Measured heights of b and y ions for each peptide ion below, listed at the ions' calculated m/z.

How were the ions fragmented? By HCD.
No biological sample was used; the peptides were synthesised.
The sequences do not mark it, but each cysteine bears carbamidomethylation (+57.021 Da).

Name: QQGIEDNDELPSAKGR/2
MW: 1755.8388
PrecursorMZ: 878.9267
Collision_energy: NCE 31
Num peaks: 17
175.119 9 y1
232.140 21 y2
257.124 10 b2
314.146 8 b3
360.235 13 y3
431.272 5 y4
518.305 7 y5
615.357 100 y6
728.441 26 y7
750.868 6 y14++
857.484 27 y8
972.511 10 y9
1086.554 25 y10
1201.581 29 y11
1330.623 31 y12
1443.707 5 y13
1500.729 28 y14

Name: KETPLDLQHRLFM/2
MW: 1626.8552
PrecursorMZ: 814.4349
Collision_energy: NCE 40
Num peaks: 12
150.058 12 y1
258.145 33 b2
359.193 21 b3
566.312 27 y4
635.342 12 y10++
703.371 52 y5
831.429 24 y6
944.513 100 y7
1059.540 39 y8
1172.625 18 y9
1269.677 64 y10
1370.725 9 y11

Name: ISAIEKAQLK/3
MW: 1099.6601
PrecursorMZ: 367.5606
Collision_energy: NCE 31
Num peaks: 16
147.113 24 y1
201.123 11 b2
260.197 14 y2
272.160 16 b3
294.197 4 y5++
358.719 5 y6++
388.255 11 y3
415.261 40 y7++
450.779 32 y8++
459.293 40 y4
494.295 53 y9++
587.388 58 y5
716.430 100 y6
829.514 35 y7
841.478 2 b8
900.551 3 y8